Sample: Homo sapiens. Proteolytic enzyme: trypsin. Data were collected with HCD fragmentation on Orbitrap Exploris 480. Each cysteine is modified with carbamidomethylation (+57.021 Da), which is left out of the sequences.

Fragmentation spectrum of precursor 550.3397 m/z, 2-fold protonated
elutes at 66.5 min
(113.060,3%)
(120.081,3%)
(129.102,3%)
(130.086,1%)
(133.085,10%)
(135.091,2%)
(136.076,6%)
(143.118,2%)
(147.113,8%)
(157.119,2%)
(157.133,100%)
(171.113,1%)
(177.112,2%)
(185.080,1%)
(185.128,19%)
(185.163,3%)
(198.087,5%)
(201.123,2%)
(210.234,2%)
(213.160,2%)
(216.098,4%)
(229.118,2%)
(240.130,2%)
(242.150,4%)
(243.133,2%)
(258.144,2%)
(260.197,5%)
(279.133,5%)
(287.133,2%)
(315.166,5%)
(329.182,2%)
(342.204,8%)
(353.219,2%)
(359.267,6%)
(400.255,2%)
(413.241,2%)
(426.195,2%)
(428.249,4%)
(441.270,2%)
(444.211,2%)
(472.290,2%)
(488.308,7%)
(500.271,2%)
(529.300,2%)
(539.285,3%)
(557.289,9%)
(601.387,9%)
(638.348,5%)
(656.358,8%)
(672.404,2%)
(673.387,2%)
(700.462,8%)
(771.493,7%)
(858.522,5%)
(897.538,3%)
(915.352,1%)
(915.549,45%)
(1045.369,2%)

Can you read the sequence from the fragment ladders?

The precursor appears at m/z 550.3397 with charge 2+; its neutral mass is 1098.665 Da.

y series (read from the C-terminus; start 19.018, water plus a proton):
y1 147.113: +128.095 = K
y2 260.197: +113.084 = L/I
y3 359.267: +99.070 = V
y4 488.308: +129.041 = E
y5 601.387: +113.079 = L/I
y6 700.462: +99.075 = V
y7 771.493: +71.031 = A
y8 858.522: +87.029 = S
y9 915.549: +57.027 = G
Beyond the last y ion, up to the whole peptide (MH+): 184.12 = perhaps A + L/I (order unknown)

b series, N-terminal residue first, counted from a proton (1.007):
b2 185.128: +184.121 = perhaps A + L/I (order unknown)
b3 242.150: +57.022 = G
b4 329.182: +87.032 = S

Together the steps give <184.121>GSAVLEVLK, with each open stretch written as its mass. Any L could be I.

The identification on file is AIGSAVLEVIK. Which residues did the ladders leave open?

- AI: calculated 184.121, observed 184.121
Calculated mass 1098.665 Da; observed 1098.665 Da.

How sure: near certain
Explained peaks:
147.113,y1
260.197,y2
359.267,y3
488.308,y4
601.387,y5
700.462,y6
771.493,y7
858.522,y8
915.549,y9
185.128,b2
242.150,b3
329.182,b4
129.102,y1-H2O
130.086,y1-NH3
897.538,y9-H2O
157.133,a2
143.118,internal IG-CO
171.113,internal IG
185.163,internal VL-CO
198.087,internal GSA-H2O
201.123,internal EV-CO
213.160,internal VL
216.098,internal GSA
229.118,internal EV
243.133,internal LE
258.144,internal IGS
315.166,internal GSAV
342.204,internal VLE
413.241,internal AVLE
441.270,internal VLEV